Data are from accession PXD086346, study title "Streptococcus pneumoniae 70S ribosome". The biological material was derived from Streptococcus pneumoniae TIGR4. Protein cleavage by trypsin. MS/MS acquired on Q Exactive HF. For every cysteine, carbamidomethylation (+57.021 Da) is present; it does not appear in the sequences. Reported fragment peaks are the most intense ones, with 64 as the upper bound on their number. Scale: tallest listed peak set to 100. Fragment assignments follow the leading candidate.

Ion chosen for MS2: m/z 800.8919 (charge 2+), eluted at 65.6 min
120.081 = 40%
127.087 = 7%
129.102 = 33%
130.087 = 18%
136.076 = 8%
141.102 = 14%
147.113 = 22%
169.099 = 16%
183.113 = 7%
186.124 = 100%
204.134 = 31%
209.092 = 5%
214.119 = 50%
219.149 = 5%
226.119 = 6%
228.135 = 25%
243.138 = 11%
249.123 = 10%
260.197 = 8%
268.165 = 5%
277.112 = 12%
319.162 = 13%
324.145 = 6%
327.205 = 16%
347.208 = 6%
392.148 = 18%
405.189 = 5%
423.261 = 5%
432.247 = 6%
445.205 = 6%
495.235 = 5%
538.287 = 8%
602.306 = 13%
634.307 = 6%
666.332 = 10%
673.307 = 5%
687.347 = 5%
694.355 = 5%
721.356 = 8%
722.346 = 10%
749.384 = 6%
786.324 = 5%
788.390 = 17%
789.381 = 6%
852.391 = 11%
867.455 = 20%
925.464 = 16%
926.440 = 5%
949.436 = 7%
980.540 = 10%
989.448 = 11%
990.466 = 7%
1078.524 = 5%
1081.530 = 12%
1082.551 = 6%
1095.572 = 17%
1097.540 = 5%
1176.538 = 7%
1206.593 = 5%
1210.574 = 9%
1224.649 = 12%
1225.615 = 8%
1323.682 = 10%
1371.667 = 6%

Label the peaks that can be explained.
y(1)-H2O	129.102
y(1)-NH3	130.087
y(1)	147.113
a(2)	186.124
y(2)	204.134
b(2)	214.119
y(3)	319.162
b(3)	327.205
y(4)	432.247
y(8)^2	495.235
b(7)	749.384
y(7)-CH4SO	788.390
y(7)	852.391
y(8)	989.448

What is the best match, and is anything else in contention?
{"NVLEGVHWSM(ox)LDGK": "98%"}

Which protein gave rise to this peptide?
PTS system sucrose-specific EIIBCA component (SP_1884, A0A0H2URK8), residues 131 to 144.

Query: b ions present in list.
b2, b3 and b7.